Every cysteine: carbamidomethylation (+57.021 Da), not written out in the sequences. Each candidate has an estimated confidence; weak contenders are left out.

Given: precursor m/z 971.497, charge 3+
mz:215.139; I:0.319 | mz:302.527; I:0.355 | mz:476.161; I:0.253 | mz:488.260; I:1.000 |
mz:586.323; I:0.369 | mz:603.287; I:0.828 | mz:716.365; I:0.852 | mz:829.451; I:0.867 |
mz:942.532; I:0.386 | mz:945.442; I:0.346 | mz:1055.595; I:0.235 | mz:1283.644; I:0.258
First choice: HFIGSILSAQDNVSSDADLILIDGQQR 0.60
Peak labels: y4 = 488.260; y5 = 603.287; y6 = 716.365; y7 = 829.451; y8 = 942.532; b12 = 1283.644

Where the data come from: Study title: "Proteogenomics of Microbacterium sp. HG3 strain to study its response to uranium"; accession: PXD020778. The sample derives from Microbacterium sp. The sample: strain: HG3. The digest was prepared with trypsin. Acquired on Q Exactive HF.